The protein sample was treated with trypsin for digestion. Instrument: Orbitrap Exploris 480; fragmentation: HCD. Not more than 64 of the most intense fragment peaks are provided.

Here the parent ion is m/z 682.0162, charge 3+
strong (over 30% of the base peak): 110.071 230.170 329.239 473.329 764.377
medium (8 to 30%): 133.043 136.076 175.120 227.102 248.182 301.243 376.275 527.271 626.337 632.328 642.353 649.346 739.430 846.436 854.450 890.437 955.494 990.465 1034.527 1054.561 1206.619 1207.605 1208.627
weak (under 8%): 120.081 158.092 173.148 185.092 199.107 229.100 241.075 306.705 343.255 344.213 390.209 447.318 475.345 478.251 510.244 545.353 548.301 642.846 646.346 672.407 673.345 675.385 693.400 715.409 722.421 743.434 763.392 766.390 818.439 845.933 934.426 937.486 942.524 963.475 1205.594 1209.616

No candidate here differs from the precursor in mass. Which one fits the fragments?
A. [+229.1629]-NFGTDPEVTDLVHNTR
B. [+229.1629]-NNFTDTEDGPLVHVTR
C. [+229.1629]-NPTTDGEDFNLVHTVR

A; [+229.1629]-NFGTDPEVTDLVHNTR. Per candidate, the matched b and y ions number 14 for A, 2 for B and 2 for C.

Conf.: firm
Assignments: 110.071 immonium H; 120.081 immonium F; 158.092 y1-NH3; 175.120 y1; 230.170 intact tag; 344.213 b1; 390.209 y3; 478.251 y8^2; 510.244 y4-NH3; 527.271 y4; 548.301 b3; 626.337 y5; 632.328 b4-NH3; 649.346 b4; 739.430 y6; 764.377 b5; 854.450 y7; 937.486 y8-H2O; 955.494 y8; 990.465 b7; 1054.561 y9